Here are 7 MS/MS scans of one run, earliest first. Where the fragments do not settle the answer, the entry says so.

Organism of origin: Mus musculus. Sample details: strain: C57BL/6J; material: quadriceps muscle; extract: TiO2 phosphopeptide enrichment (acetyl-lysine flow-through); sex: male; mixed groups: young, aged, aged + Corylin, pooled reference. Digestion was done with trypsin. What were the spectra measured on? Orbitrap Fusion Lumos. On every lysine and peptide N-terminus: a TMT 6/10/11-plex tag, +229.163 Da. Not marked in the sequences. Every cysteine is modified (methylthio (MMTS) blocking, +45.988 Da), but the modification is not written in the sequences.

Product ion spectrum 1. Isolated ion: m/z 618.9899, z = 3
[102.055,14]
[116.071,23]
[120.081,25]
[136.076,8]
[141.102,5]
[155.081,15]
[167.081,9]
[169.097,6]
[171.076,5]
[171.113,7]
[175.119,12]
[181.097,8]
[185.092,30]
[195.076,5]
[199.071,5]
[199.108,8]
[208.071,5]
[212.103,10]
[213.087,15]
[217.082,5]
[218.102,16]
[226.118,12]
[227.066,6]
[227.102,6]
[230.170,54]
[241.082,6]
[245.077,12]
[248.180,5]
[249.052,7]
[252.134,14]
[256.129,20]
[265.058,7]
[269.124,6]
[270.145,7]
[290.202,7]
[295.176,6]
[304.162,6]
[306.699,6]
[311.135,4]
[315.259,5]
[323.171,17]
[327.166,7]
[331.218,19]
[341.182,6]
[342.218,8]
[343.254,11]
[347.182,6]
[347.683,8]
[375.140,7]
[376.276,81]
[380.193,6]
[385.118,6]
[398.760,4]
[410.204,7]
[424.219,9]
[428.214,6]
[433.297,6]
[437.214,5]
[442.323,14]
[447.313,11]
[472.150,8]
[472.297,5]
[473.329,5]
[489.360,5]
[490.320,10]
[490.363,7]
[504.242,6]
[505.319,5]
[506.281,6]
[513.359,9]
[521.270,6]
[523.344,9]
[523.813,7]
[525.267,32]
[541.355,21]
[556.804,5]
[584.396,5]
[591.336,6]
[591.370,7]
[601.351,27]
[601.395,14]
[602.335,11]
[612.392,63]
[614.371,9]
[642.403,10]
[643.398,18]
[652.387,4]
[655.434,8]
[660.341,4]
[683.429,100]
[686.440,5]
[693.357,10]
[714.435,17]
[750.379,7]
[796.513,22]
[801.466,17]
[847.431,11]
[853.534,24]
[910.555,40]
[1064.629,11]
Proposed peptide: TPLAALGGPGPAPTAAS(ph)P
Match probability: 0.98
PTMs: phosphorylation on S17
Molecular formula: C77[13C]4H133N19[15N]O27P
Calculated monoisotopic mass: 1853.9491 Da
Species: Mus musculus
Stretches of unproven order: P2-L3, P9-G10, P11-S17
Labelled peaks: 683.429 (b5) | 612.392 (b4) | 230.170 (whole tag) | 910.555 (b8) | 525.267 (y6-H3PO4) | 185.092 (y2-H3PO4) | 853.534 (b7) | 116.071 (y1) | 796.513 (b6) | 541.355 (b3) | 256.129 (y3-H3PO4) | 331.218 (b1) | 323.171 (internal PGPA) | 252.134 (internal PGP) | 226.118 (internal GPA) | 847.431 (y10-H3PO4) | 1064.629 (b10) | 212.103 (internal GGP) | 693.357 (y8-H3PO4) | 523.344 (b3-H2O) | 513.359 (a3) | 655.434 (a5) | 265.058 (y2-H2O) | 327.166 (y4-H3PO4) | 270.145 (internal APT) | 750.379 (y9-H3PO4) | 269.124 (internal GGPG) | 521.270 (internal PGPAPT) | 428.214 (y5-H3PO4) | 341.182 (internal APTA) | 584.396 (a4)

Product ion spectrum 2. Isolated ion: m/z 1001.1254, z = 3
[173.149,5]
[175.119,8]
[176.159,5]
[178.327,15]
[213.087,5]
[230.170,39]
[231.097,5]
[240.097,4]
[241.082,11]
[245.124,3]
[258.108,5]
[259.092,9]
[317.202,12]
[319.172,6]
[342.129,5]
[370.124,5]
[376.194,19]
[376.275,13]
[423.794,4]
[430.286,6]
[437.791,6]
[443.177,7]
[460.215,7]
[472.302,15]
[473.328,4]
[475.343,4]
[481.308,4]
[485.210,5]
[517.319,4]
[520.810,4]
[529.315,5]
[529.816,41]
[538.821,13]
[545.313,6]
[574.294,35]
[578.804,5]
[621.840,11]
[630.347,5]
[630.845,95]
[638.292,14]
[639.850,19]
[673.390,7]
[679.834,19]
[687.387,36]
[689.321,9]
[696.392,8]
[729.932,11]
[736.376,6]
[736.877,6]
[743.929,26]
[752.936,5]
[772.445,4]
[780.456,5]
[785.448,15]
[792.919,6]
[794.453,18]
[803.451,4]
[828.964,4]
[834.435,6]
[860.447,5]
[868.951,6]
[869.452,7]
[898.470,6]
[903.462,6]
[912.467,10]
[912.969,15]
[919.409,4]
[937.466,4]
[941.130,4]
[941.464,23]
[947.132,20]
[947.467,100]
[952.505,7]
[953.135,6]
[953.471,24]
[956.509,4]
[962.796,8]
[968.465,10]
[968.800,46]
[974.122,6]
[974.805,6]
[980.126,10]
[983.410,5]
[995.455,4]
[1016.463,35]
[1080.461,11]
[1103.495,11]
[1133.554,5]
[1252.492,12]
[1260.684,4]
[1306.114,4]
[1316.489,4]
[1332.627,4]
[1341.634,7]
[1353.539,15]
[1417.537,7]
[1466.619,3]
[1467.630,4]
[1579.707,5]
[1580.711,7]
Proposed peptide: SLSKS(ph)DSDLLTCSPTEDATM(ox)GSR
Match probability: 0.95
Other candidates: SLSKSDS(ph)DLLTCSPTEDATM(ox)GSR (0.05)
PTMs: phosphorylation on S5 and oxidation on M20
Molecular formula: C112[13C]8H204N29[15N]2O49PS3
Calculated monoisotopic mass: 3000.3533 Da
Stretches of unproven order: S5-D6, S7-D8, C12-S13, T15-D17, A18-M20, G21-S22
Labelled peaks, taking the likeliest candidate: 630.845 (b8-H3PO4^2) | 529.816 (b6-H3PO4^2) | 230.170 (whole tag) | 687.387 (b9-H3PO4^2) | 574.294 (y6-CH4SO) | 1016.463 (y10-CH4SO) | 743.929 (b10-H3PO4^2) | 679.834 (b8^2) | 794.453 (b11-H3PO4^2) | 1353.539 (y13-CH4SO) | 912.969 (b13-H3PO4^2+i) | 472.302 (b5-H3PO4^2) | 638.292 (y6) | 1252.492 (y12-CH4SO) | 317.202 (b1) | 1080.461 (y10) | 1103.495 (y11-CH4SO) | 912.467 (b13-H3PO4^2) | 968.465 (p-H3PO4^3) | 689.321 (y7-CH4SO) | 175.119 (y1) | 443.177 (internal PTED) | 869.452 (b12-H3PO4^2+i) | 1341.634 (b8-NH3) | 1580.711 (y15-CH4SO+i) | 1417.537 (y13) | 430.286 (b2) | 319.172 (y3) | 736.877 (b9^2+i) | 437.791 (b4^2) | 834.435 (b11-H2O^2) | 868.951 (b12-H3PO4^2) | 792.919 (b10^2) | 736.376 (b9^2) | 578.804 (b6^2) | 1133.554 (b17-H3PO4^2) | 983.410 (y9) | 1579.707 (y15-CH4SO) | 919.409 (y9-CH4SO) | 1316.489 (y12) | 1260.684 (b8-H3PO4) | 517.319 (b3) | 995.455 (p-NH3^3) | 1467.630 (y14-CH4SO+i) | 1466.619 (y14-CH4SO) | 245.124 (y2-NH3)

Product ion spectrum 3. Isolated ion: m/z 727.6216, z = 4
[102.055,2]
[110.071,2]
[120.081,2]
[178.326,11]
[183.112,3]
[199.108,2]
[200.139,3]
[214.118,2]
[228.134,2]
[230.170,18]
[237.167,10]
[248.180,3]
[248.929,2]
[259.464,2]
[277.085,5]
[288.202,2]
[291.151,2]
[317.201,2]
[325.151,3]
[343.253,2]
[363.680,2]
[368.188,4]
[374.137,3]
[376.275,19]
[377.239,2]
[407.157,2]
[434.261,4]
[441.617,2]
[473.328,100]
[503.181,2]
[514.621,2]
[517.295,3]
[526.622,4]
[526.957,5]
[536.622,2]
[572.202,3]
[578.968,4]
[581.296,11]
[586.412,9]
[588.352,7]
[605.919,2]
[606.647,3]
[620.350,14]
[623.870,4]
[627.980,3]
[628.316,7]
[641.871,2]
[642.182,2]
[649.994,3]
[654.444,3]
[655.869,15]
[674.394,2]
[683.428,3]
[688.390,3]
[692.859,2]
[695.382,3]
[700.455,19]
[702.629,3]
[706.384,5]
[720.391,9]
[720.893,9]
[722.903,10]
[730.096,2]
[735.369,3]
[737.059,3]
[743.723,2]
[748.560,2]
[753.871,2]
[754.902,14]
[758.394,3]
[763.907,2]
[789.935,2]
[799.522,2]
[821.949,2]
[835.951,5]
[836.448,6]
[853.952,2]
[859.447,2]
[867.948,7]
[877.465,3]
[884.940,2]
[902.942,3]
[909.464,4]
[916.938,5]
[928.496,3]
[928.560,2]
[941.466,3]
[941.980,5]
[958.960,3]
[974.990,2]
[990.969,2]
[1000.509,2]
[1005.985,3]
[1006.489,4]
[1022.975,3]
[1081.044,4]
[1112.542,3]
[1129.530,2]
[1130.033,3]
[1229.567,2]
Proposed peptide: FGM(ox)PGFKAES(ph)PEM(ox)EVNLPK
Match probability: 0.99
PTMs: oxidation on M3, phosphorylation on S10 and oxidation on M13
Molecular formula: C119[13C]12H207N25[15N]3O39PS2
Calculated monoisotopic mass: 2906.4568 Da
Species: Mus musculus
Stretches of unproven order: P4-G5, F6-K7, S10-E12
Labelled peaks: 473.328 (y2) | 700.455 (y4) | 376.275 (y1) | 230.170 (whole tag) | 655.869 (b8^2) | 620.350 (b7^2) | 754.902 (b10-H3PO4^2) | 581.296 (b3) | 237.167 (y2^2) | 720.893 (b9^2+i) | 720.391 (b9^2) | 586.412 (y3) | 867.948 (b12-H3PO4^2) | 916.938 (b12^2) | 277.085 (internal EM(ox)) | 1006.489 (b14-H3PO4^2+i) | 434.261 (b2) | 683.428 (y4-NH3) | 941.466 (b13-H3PO4^2) | 735.369 (b5) | 517.295 (b3-CH4SO) | 374.137 (internal PEM(ox)) | 200.139 (internal NL-CO) | 1005.985 (b14-H3PO4^2) | 1112.542 (b16-H3PO4^2) | 503.181 (internal PEM(ox)E) | 102.055 (Imm-E) | 214.118 (internal VN) | 120.081 (Imm-F) | 799.522 (y5) | 928.560 (y6) | 228.134 (internal NL) | 377.239 (b1)

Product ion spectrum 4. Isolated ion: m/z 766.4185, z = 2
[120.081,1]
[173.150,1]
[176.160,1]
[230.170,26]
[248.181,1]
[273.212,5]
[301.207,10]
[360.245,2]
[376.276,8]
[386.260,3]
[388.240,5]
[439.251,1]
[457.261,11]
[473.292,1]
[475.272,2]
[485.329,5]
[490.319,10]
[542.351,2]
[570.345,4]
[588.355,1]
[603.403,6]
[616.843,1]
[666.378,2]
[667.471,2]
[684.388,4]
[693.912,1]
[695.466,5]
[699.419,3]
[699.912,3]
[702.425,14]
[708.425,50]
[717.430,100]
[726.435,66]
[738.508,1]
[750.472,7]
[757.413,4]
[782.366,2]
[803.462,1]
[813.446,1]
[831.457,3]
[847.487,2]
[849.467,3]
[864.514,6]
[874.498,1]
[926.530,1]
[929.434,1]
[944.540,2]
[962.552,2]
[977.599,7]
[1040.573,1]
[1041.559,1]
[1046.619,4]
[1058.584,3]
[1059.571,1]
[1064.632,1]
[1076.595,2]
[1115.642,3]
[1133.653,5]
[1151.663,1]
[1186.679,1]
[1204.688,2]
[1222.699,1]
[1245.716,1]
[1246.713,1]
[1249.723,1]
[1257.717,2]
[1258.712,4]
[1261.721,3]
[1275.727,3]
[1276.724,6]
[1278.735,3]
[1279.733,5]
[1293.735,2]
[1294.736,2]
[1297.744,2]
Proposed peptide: ASS(ph)LNFLNK
Match probability: 0.95
PTMs: phosphorylation on S3
Molecular formula: C60[13C]8H113N14[15N]2O21P
Calculated monoisotopic mass: 1530.8213 Da
Species: Mus musculus
Stretches of unproven order: none
Labelled peaks: 717.430 (p-H3PO4^2) | 230.170 (whole tag) | 457.261 (b3-H3PO4) | 490.319 (y2) | 301.207 (b1) | 376.276 (y1) | 750.472 (y4) | 977.599 (y6) | 864.514 (y5) | 603.403 (y3) | 273.212 (a1) | 388.240 (b2) | 1133.653 (y8-H3PO4) | 1046.619 (y7-H3PO4) | 570.345 (b4-H3PO4) | 757.413 (p-H2O^2) | 684.388 (b5-H3PO4) | 1058.584 (b8-H3PO4) | 831.457 (b6-H3PO4) | 360.245 (a2) | 944.540 (b7-H3PO4) | 782.366 (b5) | 847.487 (y5-NH3) | 473.292 (y2-NH3) | 929.434 (b6) | 120.081 (Imm-F)

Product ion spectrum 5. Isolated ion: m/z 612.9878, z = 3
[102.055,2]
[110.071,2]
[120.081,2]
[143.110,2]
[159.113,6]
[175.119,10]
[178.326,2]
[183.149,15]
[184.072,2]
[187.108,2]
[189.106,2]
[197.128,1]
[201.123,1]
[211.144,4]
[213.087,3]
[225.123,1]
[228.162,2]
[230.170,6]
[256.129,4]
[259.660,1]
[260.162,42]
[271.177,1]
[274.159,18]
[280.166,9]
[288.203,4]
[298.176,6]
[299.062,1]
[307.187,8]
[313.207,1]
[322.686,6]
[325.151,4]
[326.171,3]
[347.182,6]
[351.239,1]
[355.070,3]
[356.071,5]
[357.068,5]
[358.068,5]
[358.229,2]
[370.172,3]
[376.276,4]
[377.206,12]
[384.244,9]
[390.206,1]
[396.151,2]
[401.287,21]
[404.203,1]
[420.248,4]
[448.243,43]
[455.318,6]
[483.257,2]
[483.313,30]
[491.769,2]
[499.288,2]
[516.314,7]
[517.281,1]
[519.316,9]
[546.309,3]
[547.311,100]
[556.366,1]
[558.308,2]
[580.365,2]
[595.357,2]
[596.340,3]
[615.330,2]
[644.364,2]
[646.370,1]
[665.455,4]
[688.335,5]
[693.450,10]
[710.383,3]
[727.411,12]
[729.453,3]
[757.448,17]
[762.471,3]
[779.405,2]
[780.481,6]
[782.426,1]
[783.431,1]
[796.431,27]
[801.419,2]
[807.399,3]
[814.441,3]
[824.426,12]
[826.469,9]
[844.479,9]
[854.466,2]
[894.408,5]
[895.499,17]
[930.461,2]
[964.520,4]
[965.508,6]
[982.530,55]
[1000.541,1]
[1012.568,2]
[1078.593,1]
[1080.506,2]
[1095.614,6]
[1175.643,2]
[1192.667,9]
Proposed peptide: M(ox)AVPISVS(ph)NPDLLR
Match probability: 0.99
PTMs: oxidation on M1 and phosphorylation on S8
Molecular formula: C74[13C]4H135N19[15N]O26PS
Calculated monoisotopic mass: 1835.9419 Da
Species: Mus musculus
Stretches of unproven order: none
Labelled peaks: 547.311 (b3) | 982.530 (y9-H3PO4) | 448.243 (b2) | 483.313 (b3-CH4SO) | 796.431 (y7-H3PO4) | 401.287 (y3) | 757.448 (b5) | 895.499 (y8-H3PO4) | 183.149 (internal PI-CO) | 377.206 (b1) | 727.411 (y6) | 175.119 (y1) | 693.450 (b5-CH4SO) | 844.479 (b6) | 519.316 (a3) | 280.166 (internal PIS-H2O) | 1192.667 (y11-H3PO4) | 826.469 (b6-H2O) | 384.244 (b2-CH4SO) | 307.187 (y5^2) | 516.314 (y4) | 230.170 (whole tag) | 1095.614 (y10-H3PO4) | 159.113 (internal SV-CO) | 780.481 (b6-CH4SO) | 298.176 (internal PIS) | 894.408 (y7) | 211.144 (internal PI) | 288.203 (y2) | 420.248 (a2) | 213.087 (internal PD) | 326.171 (internal PDL) | 729.453 (a5) | 596.340 (y5-NH3) | 710.383 (y6-NH3) | 491.769 (y9-H3PO4^2) | 499.288 (y4-NH3) | 1080.506 (y9) | 595.357 (y5-H2O) | 187.108 (internal SV) | 1012.568 (b8-H3PO4) | 644.364 (b4) | 580.365 (b4-CH4SO) | 201.123 (internal IS) | 197.128 (internal VP) | 271.177 (y2-NH3) | 646.370 (y12-H3PO4^2)

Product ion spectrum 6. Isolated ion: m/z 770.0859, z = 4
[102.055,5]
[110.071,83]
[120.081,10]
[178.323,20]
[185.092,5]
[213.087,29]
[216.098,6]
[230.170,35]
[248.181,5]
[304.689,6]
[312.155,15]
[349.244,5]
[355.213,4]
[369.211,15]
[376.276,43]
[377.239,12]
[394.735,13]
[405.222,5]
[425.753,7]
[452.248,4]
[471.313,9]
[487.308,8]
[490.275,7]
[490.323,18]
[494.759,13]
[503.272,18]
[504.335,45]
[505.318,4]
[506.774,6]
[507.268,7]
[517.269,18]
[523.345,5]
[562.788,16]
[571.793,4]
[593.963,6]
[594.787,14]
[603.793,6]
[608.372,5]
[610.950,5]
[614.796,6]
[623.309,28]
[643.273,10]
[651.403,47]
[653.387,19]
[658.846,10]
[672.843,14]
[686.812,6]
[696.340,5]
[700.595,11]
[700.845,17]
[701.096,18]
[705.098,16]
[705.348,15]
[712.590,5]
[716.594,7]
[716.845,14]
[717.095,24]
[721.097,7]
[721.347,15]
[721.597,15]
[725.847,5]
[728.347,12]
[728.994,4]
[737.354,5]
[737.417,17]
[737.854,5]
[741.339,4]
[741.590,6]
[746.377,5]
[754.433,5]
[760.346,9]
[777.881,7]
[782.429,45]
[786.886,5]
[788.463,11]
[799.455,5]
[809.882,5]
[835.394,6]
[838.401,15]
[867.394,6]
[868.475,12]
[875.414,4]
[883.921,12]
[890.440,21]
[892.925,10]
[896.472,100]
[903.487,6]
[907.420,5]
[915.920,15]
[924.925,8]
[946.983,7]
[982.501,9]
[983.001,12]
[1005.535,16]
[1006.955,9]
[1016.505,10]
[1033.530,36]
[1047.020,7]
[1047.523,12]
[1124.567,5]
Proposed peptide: FIYENHPDVFS(ph)DS(ph)SM(ox)DHFQK
Match probability: 0.50
Other candidates: FIYENHPDVFS(ph)DSS(ph)M(ox)DHFQK (0.45)
Species: Mus musculus
Labelled peaks, taking the likeliest candidate: 896.472 (b5) | 110.071 (Imm-H) | 651.403 (y3) | 782.429 (b4) | 504.335 (y2) | 376.276 (y1) | 1033.530 (b6) | 230.170 (whole tag) | 213.087 (internal PD) | 623.309 (b8^2) | 653.387 (b3) | 517.269 (b6^2) | 490.323 (b2) | 1005.535 (a6) | 312.155 (internal PDV) | 838.401 (b12-H3PO4^2) | 672.843 (b9^2) | 394.735 (y4^2) | 377.239 (b1) | 868.475 (a5) | 788.463 (y4) | 120.081 (Imm-F) | 1016.505 (b6-NH3) | 487.308 (y2-NH3) | 603.793 (y8-H3PO4^2) | 614.796 (b8-NH3^2) | 903.487 (y5) | 185.092 (internal PD-CO) | 102.055 (Imm-E) | 746.377 (b10^2) | 349.244 (a1) | 754.433 (a4) | 452.248 (y5^2)

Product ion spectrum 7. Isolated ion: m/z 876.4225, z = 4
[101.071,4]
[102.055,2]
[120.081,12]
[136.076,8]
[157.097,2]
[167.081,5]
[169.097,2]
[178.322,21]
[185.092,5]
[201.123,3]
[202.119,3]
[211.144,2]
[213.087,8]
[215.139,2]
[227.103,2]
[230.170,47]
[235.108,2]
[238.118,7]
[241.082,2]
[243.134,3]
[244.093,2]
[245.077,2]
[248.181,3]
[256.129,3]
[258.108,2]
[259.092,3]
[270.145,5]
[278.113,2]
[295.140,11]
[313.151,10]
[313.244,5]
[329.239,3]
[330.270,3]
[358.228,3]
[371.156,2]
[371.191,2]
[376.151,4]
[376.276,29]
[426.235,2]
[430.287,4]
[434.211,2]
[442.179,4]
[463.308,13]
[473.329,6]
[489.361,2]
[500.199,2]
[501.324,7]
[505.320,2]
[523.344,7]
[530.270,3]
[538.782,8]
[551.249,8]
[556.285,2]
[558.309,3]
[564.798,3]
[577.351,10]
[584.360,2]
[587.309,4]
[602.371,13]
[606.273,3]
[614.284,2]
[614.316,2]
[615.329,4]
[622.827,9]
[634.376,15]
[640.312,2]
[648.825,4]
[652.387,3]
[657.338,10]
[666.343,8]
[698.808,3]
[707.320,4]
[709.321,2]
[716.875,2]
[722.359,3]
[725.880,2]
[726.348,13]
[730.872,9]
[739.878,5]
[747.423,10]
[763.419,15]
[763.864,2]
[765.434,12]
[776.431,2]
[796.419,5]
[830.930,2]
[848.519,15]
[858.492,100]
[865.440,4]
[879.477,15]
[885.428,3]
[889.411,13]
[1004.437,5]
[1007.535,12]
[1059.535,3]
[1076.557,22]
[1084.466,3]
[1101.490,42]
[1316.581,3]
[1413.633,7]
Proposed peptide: VTATYNQS(ph)PASFLSSILPSQPDYCNSK
Match probability: 0.99
PTMs: phosphorylation on S8
Molecular formula: C145[13C]8H239N34[15N]2O51PS2
Calculated monoisotopic mass: 3501.6603 Da
Species: Mus musculus
Stretches of unproven order: S8-I16, S19-Q20
Labelled peaks: 230.170 (whole tag) | 1101.490 (y7) | 376.276 (y1) | 1076.557 (b8-H3PO4) | 879.477 (b6) | 726.348 (y4) | 889.411 (y5) | 463.308 (y2) | 602.371 (b4) | 120.081 (Imm-F) | 765.434 (b5) | 1007.535 (b7) | 295.140 (internal PSQ-H2O) | 747.423 (b5-H2O) | 577.351 (y3) | 313.151 (internal PSQ) | 136.076 (Imm-Y) | 551.249 (y7^2) | 1413.633 (y10) | 501.324 (b3) | 238.118 (internal PAS-H2O) | 473.329 (a3) | 1004.437 (y6) | 376.151 (internal PDY) | 707.320 (y10^2) | 101.071 (Imm-Q) | 430.287 (b2) | 256.129 (internal PAS) | 329.239 (b1) | 606.273 (y8-H2O^2) | 1316.581 (y9) | 698.808 (y10-NH3^2) | 1084.466 (y7-NH3) | 584.360 (b4-H2O) | 763.864 (y11^2) | 709.321 (y4-NH3) | 426.235 (internal LPSQ)